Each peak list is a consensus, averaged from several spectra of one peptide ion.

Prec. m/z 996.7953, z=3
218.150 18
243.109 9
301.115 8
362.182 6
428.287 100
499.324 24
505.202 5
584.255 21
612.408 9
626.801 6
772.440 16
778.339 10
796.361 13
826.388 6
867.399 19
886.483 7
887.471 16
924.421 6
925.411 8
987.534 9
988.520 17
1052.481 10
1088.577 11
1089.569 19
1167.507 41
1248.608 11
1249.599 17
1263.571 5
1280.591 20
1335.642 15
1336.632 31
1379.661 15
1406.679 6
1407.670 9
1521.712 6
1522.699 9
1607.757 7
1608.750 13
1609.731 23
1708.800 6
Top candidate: GANFDKYAGQDIVSN(deam)ASC(cam)TTN(deam)C(cam)LAPLAK
How sure: very high
Next best: none found
Mods: deamidation on N15, carbamidomethylation on C18, deamidation on N21 and carbamidomethylation on C22
Calculated mass: 2987.3641 Da
Share of listed intensity explained: 80%
Backbone bonds with an ion: 21 of 27
Protein: Glyceraldehyde-3-phosphate dehydrogenase A (gapA, P0A9B2)
Taxon: Escherichia coli
Residues the ladder does not order: G1-N3, F4-D5, K6-Y7, P25-L26, A27-K28
What each peak is: 428.287: y4; 1167.507: b11; 1336.632: y12; 499.324: y5; 1609.731: y15; 584.255: b11^2+; 1280.591: b12; 867.399: b8; 1089.569: y10; 218.150: y2; 1249.599: y11; 988.520: y9; 887.471: y8; 772.440: y7; 1379.661: b13; 796.361: b7; 1052.481: b10; 1522.699: y14; 243.109: b3; 1407.670: y13; 612.408: y6; 301.115: GQD internal; 1708.800: y16; 924.421: b9; 1263.571: b12-17; 505.202: b5

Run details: Species of origin: Escherichia coli. Peptides were fragmented with HCD.